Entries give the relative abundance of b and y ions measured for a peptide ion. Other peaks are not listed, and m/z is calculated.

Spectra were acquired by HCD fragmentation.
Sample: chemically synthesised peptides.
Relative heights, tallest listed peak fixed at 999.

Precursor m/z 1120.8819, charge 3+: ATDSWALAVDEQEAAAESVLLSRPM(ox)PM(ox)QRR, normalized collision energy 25
175.119	633	y1
375.151	342	b4
561.230	252	b5
632.267	490	b6
745.352	474	b7
816.389	486	b8
915.457	402	b9
937.490	209	y16²⁺
1030.484	495	b10
1037.530	236	y18²⁺
1101.560	329	y19²⁺
1103.556	408	y8
1166.081	999	y20²⁺
1223.594	603	y21²⁺
1273.129	414	y22²⁺
1308.647	525	y23²⁺
1365.189	298	y24²⁺
1400.708	480	y25²⁺

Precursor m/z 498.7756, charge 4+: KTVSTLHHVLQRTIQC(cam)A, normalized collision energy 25
230.150	7	b2
250.086	189	y2
372.889	8	b10³⁺
378.144	8	y3
452.754	26	b8²⁺
467.609	12	b12³⁺
501.291	18	b13³⁺
502.288	53	b9²⁺
538.986	125	b14³⁺
558.830	12	b10²⁺
581.672	999	b15³⁺
622.000	10	y16³⁺
635.016	224	b16³⁺
767.441	13	b7
807.976	65	b14²⁺
832.438	7	y14²⁺
872.005	8	b15²⁺

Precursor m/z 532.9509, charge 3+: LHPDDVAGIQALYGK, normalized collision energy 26
147.113	76	y1
204.134	191	y2
251.150	169	b2
339.166	37	b6²⁺
340.192	99	y6²⁺
367.198	304	y3
374.685	131	b7²⁺
396.734	71	y7²⁺
403.196	82	b8²⁺
480.282	219	y4
523.767	106	b10²⁺
551.319	510	y5
559.285	72	b11²⁺
578.257	180	b5
677.325	495	b6
679.377	769	y6
748.362	162	b7
792.461	68	y7
805.384	999	b8
849.483	382	y8
918.468	206	b9
920.520	104	y9

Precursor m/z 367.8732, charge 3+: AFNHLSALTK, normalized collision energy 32
147.113	803	y1
219.113	80	b2
235.611	18	b4²⁺
248.160	999	y2
361.245	205	y3
371.188	28	b7²⁺
385.232	520	y7²⁺
432.282	152	y4
470.215	60	b4
515.788	47	y9²⁺
519.314	538	y5
583.299	26	b5
632.398	481	y6
670.331	137	b6
741.368	21	b7
769.457	127	y7
883.500	23	y8

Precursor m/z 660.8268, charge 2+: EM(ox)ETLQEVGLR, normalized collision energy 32
175.119	175	y1
277.085	203	b2
288.203	46	y2
345.224	525	y3
351.201	9	y6²⁺
406.128	52	b3
407.743	14	y7²⁺
444.293	366	y4
507.176	31	b4
573.336	564	y5
596.306	9	y10²⁺
701.394	999	y6
748.318	9	b6
814.478	667	y7
877.361	10	b7
915.526	532	y8
1044.568	757	y9

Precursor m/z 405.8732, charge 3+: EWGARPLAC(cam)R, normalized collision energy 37
175.119	455	y1
308.665	113	y5²⁺
335.150	39	y2
386.716	58	y6²⁺
406.187	185	y3
422.235	72	y7²⁺
450.745	999	y8²⁺
519.271	103	y4
543.785	44	y9²⁺
616.324	662	y5

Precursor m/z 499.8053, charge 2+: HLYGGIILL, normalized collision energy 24
132.102	120	y1
245.186	299	y2
251.150	16	b2
321.174	10	b6²⁺
358.270	15	y3
377.716	159	b7²⁺
414.214	8	b3
434.258	79	b8²⁺
528.257	16	b5
641.341	379	b6
754.425	999	b7
867.509	223	b8

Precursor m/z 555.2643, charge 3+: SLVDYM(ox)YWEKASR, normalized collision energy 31
175.119	70	y1
201.123	650	b2
262.151	62	y2
300.192	39	b3
333.188	129	y3
388.706	24	y6²⁺
461.283	176	y4
470.238	121	y7²⁺
543.755	192	y8²⁺
590.326	255	y5
625.287	564	y9²⁺
682.801	913	y10²⁺
732.335	999	y11²⁺
776.405	365	y6
788.877	35	y12²⁺
939.468	358	y7
1086.504	58	y8
1249.567	9	y9

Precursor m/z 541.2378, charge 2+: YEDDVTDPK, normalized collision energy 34
147.113	71	y1
244.166	999	y2
293.113	155	b2
359.193	44	y3
408.140	42	b3
460.240	59	y4
523.167	64	b4
559.309	65	y5
622.235	12	b5
674.336	64	y6
789.362	293	y7
838.310	7	b7
918.405	127	y8

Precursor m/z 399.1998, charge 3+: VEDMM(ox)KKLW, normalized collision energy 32
205.097	999	y1
229.118	124	b2
318.181	242	y2
344.145	95	b3
361.207	124	y5²⁺
426.727	248	y6²⁺
446.276	270	y3
484.241	235	y7²⁺
548.762	126	y8²⁺
574.371	325	y4
721.407	132	y5

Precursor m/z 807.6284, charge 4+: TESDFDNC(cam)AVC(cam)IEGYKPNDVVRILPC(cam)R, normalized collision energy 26
175.119	428	y1
231.098	983	b2
318.130	189	b3
432.202	118	y3
433.157	204	b4
506.808	361	y8²⁺
562.975	78	y14³⁺
669.869	685	y11²⁺
697.028	396	y17³⁺
730.050	284	y18³⁺
733.917	312	y12²⁺
753.729	455	y19³⁺
807.073	345	y20³⁺
815.448	248	y13²⁺
843.959	822	y14²⁺
845.087	227	y21³⁺
883.430	583	y22³⁺
908.480	899	y15²⁺
932.452	234	y23³⁺
932.770	432	b24³⁺
965.022	313	y16²⁺
999.805	191	y25³⁺
1045.038	999	y17²⁺
1094.572	289	y18²⁺
1130.090	249	y19²⁺